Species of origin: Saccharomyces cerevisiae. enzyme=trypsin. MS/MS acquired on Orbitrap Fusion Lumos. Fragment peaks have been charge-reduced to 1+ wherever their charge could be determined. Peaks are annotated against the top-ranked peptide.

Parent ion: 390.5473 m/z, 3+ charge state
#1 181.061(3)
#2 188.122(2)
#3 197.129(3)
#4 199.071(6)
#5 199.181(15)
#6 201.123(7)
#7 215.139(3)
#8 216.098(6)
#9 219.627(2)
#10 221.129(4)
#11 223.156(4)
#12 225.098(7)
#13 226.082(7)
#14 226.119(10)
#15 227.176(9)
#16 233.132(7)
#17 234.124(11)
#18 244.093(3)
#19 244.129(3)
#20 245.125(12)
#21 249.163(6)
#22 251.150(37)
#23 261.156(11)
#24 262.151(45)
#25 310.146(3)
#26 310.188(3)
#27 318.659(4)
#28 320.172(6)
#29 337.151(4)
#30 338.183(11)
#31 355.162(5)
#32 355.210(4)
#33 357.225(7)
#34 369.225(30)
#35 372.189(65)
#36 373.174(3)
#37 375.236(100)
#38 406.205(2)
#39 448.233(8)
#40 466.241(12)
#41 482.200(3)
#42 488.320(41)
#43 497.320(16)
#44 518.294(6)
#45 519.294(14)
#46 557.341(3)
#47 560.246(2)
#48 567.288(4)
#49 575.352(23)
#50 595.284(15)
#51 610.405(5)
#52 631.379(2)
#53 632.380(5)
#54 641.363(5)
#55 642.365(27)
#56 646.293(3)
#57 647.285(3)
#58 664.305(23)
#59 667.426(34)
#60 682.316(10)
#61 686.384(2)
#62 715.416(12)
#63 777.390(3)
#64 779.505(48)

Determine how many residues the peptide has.
The peptide is 10 residues long.

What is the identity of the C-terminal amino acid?
The residue is arginine (R).

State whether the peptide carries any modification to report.
No, none.

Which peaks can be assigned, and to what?
262.15	y2
375.24	y3
188.12	y3²⁺
488.32	y4
575.35	y5
251.15	b2
338.18	b3
466.24	b4
595.28	b5
682.32	b6
245.13	y2-NH3
357.23	y3-H2O
557.34	y5-H2O
686.38	y6-H2O
320.17	b3-H2O
448.23	b4-H2O
664.31	b6-H2O
777.39	b7-H2O
223.16	a2
310.19	a3
567.29	a5
199.18	internal LL-CO
201.12	internal SL
216.10	internal SQ
225.10	internal HS
227.18	internal LL
482.20	internal HSQE

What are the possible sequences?
1. IHSQESLLSR | very high

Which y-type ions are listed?
y2, y3, y4 and y5.

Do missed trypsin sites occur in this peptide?
Zero.

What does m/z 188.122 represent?
m/z 188.122: y3²⁺, the last 3 residues (LSR), charge 2+.